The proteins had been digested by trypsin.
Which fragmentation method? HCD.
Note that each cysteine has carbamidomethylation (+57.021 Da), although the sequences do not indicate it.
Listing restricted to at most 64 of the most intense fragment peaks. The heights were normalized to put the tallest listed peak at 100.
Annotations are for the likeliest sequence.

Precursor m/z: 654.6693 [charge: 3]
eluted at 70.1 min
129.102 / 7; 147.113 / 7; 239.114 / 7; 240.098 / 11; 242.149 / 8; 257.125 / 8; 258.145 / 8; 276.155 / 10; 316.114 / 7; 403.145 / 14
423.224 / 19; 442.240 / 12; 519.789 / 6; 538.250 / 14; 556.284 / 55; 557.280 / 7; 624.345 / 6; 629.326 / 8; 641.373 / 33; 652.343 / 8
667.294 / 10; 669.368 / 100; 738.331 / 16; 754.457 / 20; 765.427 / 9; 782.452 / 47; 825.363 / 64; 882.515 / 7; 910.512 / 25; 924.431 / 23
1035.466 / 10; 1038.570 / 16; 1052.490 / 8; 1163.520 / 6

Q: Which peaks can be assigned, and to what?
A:
* 669.37 = b5
* 825.36 = y7
* 556.28 = b4
* 782.45 = b6
* 641.37 = a5
* 910.51 = b7
* 924.43 = y8
* 754.46 = a6
* 423.22 = y3
* 738.33 = y6
* 1038.57 = b8
* 538.25 = y4
* 403.15 = int. SAED
* 442.24 = b3
* 667.29 = y5
* 1035.47 = y9-NH3
* 276.16 = y2
* 765.43 = b6-NH3
* 257.13 = int. QQ
* 1052.49 = y9
* 258.15 = y2-H2O
* 652.34 = b5-NH3
* 242.15 = int. LQ
* 316.11 = int. AED
* 129.10 = y1-H2O
* 147.11 = y1
* 882.52 = a7
* 1163.52 = y10-NH3
* 519.79 = b8(2+)

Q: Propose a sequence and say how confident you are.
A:
1. (carb)-RLENLLQQVSAEDFEK (prob. 99%)

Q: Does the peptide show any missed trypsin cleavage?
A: Yes, 1: after R1.

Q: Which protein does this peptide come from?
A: Dedicator of cytokinesis protein 8 (DOCK8, Q8NF50), residues 209 to 224.

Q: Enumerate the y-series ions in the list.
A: y1, y2, y3, y4, y5, y6, y7, y8 and y9.